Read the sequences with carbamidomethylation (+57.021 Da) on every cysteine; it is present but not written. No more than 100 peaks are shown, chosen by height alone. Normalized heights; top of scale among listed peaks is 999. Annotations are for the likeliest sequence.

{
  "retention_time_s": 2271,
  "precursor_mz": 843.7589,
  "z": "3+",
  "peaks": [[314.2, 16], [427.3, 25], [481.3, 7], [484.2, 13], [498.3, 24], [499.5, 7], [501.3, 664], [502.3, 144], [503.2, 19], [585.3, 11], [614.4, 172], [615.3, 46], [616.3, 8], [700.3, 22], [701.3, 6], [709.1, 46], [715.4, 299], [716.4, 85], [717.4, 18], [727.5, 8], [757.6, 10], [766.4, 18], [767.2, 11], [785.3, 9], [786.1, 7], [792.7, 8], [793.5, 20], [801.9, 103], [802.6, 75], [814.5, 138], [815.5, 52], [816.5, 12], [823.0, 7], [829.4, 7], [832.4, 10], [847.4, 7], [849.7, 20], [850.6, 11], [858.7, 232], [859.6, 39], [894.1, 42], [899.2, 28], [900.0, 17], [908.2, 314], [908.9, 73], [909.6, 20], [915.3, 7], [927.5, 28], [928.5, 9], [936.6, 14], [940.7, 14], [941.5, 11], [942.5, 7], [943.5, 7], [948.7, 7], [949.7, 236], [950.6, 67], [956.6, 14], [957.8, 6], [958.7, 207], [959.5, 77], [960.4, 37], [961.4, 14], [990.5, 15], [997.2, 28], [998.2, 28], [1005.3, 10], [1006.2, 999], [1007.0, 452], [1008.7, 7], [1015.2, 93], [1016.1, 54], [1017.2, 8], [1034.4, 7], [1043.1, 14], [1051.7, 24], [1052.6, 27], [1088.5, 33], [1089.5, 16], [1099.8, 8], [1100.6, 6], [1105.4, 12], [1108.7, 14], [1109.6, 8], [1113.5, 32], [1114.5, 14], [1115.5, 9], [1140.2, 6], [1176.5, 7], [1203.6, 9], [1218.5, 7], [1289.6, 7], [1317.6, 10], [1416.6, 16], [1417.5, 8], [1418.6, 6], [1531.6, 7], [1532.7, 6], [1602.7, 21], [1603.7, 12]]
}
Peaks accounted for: 501.3 y4; 614.4 y5 +I; 715.4 y6 +T; 814.5 y7 +V; 927.5 y8 +L; 1113.5 y10 +DA; 427.3 b4; 498.3 b5 +A; 700.3 b7 +SD; 1088.5 b10 +FLQ; 709.1 b13²⁺ +DNV; 1602.7 b15 +DA; 801.9 b15²⁺; 858.7 b16²⁺ +L; 908.2 b17²⁺ +V; 958.7 b18²⁺ +T; 1015.2 b19²⁺ +I; 909.6 y8-H2O; 949.7 b18-H2O²⁺; 1006.2 b19-H2O²⁺; 502.3 y4 M+1; 615.3 y5 M+1; 701.3 b7 M+1; 716.4 y6 M+1; 815.5 y7 M+1; 928.5 y8 M+1; 1089.5 b10 M+1; 1114.5 y10 M+1; 1603.7 b15 M+1
Potential peptides: {"NAQIASDFLQDNVDALVTIPNDR": "very strong, 99%"}
PTMs: none; Calculated monoisotopic mass: 2528.2507 Da; Share of listed intensity explained: 71%; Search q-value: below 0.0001; Protein match: Cell division protein FtsZ (ftsZ, A0AAC9QXG7); Protein's organism: Eubacterium limosum; Order taken from the database: N1-I4, S6-D7, F8-Q10, D11-V13, D14-A15, P20-R23

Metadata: Species sampled: Eubacterium limosum. Experimental condition: strain: ATCC 8486; genome: CP019962.1; material: cells; treatment: gamma-butyrobetaine as growth substrate; dose: 50 mM; medium: defined anaerobic low salt medium. The proteins underwent trypsin digestion. Mass spectrometer: Orbitrap Fusion. Expect fragment mass errors of up to 0.5 m/z.